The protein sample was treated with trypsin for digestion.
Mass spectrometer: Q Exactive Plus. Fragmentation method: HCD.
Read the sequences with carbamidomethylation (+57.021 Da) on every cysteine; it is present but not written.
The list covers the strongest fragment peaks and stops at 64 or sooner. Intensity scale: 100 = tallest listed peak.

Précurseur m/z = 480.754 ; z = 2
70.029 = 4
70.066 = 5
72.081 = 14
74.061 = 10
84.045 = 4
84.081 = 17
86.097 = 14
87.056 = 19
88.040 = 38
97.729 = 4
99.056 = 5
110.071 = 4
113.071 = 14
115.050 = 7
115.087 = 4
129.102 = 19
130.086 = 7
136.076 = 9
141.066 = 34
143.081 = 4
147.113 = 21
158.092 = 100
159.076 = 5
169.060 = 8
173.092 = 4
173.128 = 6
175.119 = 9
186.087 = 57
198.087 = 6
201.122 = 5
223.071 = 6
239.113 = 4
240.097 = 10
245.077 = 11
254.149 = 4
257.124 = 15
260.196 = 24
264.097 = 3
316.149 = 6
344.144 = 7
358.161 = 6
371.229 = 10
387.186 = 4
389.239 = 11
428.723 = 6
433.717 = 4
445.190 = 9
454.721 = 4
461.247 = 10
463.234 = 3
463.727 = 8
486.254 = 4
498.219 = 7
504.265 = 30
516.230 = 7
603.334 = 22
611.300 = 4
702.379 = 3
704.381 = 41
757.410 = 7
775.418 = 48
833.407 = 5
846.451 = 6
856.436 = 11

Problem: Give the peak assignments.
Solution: [(147.113, "y1+"), (260.196, "y2+"), (389.239, "y3+"), (504.265, "y4+"), (603.334, "y5+"), (704.381, "y6+"), (775.418, "y7+"), (846.451, "y8+"), (186.087, "b2+"), (257.124, "b3+"), (129.102, "y1-H2O+"), (130.086, "y1-NH3+"), (371.229, "y3-H2O+"), (486.254, "y4-H2O+"), (757.410, "y7-H2O+"), (169.060, "b2-NH3+"), (239.113, "b3-H2O+"), (240.097, "b3-NH3+"), (87.056, "a1+"), (158.092, "a2+"), (115.087, "internal-AA-CO"), (143.081, "internal-AA"), (173.092, "internal-AT"), (173.128, "internal-TV-CO"), (201.122, "internal-TV"), (245.077, "internal-DE"), (316.149, "internal-TVD"), (344.144, "internal-VDE"), (358.161, "internal-DEL"), (387.186, "internal-ATVD"), (445.190, "internal-TVDE"), (72.081, "V immonium"), (74.061, "T immonium"), (84.045, "E-H2O immonium"), (84.081, "K-NH3 immonium"), (86.097, "L/I immonium"), (88.040, "D immonium")]

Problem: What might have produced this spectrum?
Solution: NAATVDELK, probability 99%

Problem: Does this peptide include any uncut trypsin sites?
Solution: None present.

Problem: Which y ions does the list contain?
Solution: y1, y2, y3, y4, y5, y6, y7 and y8.